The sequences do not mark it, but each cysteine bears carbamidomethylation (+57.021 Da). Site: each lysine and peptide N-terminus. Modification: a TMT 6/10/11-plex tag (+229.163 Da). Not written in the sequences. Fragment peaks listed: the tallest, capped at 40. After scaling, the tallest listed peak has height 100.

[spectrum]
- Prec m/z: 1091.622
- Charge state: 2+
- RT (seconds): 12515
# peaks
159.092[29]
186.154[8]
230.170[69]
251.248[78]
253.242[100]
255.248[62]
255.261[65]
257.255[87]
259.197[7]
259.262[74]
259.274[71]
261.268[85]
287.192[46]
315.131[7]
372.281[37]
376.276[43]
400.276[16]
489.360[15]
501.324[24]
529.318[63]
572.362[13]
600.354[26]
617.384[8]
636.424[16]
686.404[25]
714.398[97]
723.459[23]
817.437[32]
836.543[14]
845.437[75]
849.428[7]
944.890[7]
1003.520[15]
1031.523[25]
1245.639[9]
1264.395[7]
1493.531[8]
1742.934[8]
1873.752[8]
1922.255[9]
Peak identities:
y1 376.276
y2 489.360
y3 636.424
y4 723.459
y5 836.543
b1 287.192
b2 400.276
b3 529.318
b4 600.354
b5 714.398
b6 845.437
b7 1031.523
b9 1245.639
a1 259.197
a2 372.281
a3 501.324
a4 572.362
a5 686.404
a7 1003.520
int(EAN) 315.131
imm W 159.092
tag ion 230.170
Peptide call: GIEANMWLTTLSFIK (confident)
PTMs: only the fixed ones | Explained intensity: 49% | Backbone bonds with an ion: 13 of 14 | Source protein: Vitellogenin domain-containing protein (MGAL_10B076141, A0A8B6HLJ4) | Taxon: Mytilus galloprovincialis | Precursor neutral mass: 2181.229 Da | Residues whose order the peaks leave open: L8-T9

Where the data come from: Sampled organism(s): Mytilus galloprovincialis. Experimental condition: material: oocytes; multiplexed conditions: seawater control, DMSO 1.5 M, ethylene glycol 1.5 M, each cryoprotectant with flash freezing or monitored slow freezing; fraction: 8. The digest was prepared with trypsin. Note that the instrument was LTQ Orbitrap Elite.